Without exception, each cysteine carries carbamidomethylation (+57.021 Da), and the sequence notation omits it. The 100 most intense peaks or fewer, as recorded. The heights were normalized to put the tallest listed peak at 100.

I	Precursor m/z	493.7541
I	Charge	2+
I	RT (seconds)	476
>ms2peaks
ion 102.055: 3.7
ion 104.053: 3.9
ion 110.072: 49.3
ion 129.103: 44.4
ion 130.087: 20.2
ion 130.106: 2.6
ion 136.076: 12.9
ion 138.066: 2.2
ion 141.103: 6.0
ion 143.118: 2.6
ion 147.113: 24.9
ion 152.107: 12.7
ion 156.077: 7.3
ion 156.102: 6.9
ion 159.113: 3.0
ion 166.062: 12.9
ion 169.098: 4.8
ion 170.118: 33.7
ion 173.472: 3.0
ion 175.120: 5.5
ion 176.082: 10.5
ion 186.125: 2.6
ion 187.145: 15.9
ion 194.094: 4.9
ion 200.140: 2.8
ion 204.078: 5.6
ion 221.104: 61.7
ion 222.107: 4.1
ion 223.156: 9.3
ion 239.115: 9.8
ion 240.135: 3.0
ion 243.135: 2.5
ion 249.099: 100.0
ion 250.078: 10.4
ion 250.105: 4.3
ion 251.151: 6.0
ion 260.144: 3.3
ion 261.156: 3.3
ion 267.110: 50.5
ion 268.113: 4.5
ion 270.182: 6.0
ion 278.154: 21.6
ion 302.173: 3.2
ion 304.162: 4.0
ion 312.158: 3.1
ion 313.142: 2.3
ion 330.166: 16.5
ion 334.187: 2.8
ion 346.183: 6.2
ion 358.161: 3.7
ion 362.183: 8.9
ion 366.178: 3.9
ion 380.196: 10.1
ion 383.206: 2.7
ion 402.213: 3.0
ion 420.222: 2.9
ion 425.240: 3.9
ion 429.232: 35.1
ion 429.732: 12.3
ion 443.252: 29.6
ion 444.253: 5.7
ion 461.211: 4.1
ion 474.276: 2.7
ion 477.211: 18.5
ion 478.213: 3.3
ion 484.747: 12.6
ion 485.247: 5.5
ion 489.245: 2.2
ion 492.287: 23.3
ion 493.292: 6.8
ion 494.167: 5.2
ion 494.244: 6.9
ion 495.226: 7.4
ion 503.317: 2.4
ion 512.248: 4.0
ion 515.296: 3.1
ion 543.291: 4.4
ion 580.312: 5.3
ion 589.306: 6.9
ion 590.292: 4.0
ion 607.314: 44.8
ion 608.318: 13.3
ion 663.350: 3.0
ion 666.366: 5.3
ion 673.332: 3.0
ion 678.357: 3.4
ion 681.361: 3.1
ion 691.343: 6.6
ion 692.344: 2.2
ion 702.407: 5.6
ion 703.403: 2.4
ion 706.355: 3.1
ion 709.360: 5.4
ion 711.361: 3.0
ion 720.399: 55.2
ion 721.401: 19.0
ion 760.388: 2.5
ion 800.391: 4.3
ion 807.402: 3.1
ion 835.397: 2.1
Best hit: EHIDK(+86.04)MK [0.90]
Calculated mass: 985.4903 Da; Bonds covered: 5 of 6
Fragment ions:
ion	m/z
b_2-H2O	249.099
y_5	720.399
b_2	267.110
immonium H	110.072
y_4	607.314
y_1-H2O	129.103
y_6++	429.232
int IDK(+86.04)	443.252
y_1	147.113
y_2	278.154
y_1-NH3	130.087
y_5 isotope	721.401
b_4-H2O	477.211
int DK(+86.04)	330.166
y_4 isotope	608.318
prec-H2O++	484.747
y_6++ isotope	429.732
b_3	380.196
a_2	239.115
int HI-CO	223.156
b_3-H2O	362.183
y_4-H2O	589.306
b_5-H2O	691.343
int K(+86.04)M	346.183
int HI	251.151
int IDK(+86.04) isotope	444.253
prec-H2O++ isotope	485.247
b_5	709.360
int HIDK(+86.04)	580.312
b_2 isotope	268.113
b_2-H2O isotope	250.105
int DK(+86.04)M	461.211
y_4++	304.162
y_4-NH3	590.292
immonium M	104.053
int HID	366.178
a_1	102.055
b_4-H2O isotope	478.213
y_2-H2O	260.144
int DK(+86.04)-CO	302.173
a_5	681.361
y_3-H2O	474.276
y_1-H2O isotope	130.106
b_5-H2O isotope	692.344

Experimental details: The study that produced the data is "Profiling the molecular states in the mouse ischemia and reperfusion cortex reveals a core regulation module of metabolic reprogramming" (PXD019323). Organism: Mus musculus. Proteins were digested with trypsin. Peptides were fragmented with HCD and the spectra were recorded on Q Exactive Plus.